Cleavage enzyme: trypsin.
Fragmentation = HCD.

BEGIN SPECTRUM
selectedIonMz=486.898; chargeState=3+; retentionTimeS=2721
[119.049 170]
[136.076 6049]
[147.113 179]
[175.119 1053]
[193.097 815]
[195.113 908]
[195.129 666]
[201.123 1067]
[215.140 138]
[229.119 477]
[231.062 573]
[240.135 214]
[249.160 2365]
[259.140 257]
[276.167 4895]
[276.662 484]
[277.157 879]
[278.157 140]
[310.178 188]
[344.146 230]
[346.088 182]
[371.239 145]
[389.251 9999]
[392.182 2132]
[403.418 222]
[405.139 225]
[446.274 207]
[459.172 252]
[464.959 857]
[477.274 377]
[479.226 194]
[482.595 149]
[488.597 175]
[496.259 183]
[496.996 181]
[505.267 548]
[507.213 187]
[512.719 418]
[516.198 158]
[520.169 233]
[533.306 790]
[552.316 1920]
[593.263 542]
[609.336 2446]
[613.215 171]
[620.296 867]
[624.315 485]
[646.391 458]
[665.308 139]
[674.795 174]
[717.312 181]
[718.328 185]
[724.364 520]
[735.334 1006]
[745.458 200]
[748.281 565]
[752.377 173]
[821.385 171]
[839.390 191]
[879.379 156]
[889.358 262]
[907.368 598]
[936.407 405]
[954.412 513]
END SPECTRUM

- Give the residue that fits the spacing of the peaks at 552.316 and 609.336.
  For a gap of 57.020, the match is glycine (G), with residue mass 57.021.

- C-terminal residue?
  Residue: arginine (R).

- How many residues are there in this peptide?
  12 residues in total.

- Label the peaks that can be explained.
  175.119: y1; 276.167: y2; 389.251: y3; 195.129: y3²⁺; 552.316: y4; 276.662: y4²⁺; 609.336: y5; 724.364: y6; 839.390: y7; 954.412: y8; 277.157: b2; 392.182: b3; 505.267: b4; 620.296: b5; 907.368: b8; 371.239: y3-H2O; 821.385: y7-H2O; 936.407: y8-H2O; 717.312: b6-H2O; 889.358: b8-H2O; 249.160: a2; 477.274: a4; 879.379: a8; 201.123: internal DL-CO; 215.140: internal IT; 229.119: internal DL; 231.062: internal DN(deam); 344.146: internal DLD; 346.088: internal DN(deam)D; 459.172: internal DLDN(deam); 507.213: internal YDLD; 136.076: imm. Y

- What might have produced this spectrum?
  1. LYDLDN(deam)DGYITR	99%

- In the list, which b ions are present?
  b2, b3, b4, b5 and b8.

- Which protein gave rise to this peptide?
  Neuronal calcium sensor 1 (NCS1, P62166), residues 107 to 118.

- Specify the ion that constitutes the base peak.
  The signal at m/z 389.251 corresponds to y3, namely the last 3 residues (ITR), charge 1+.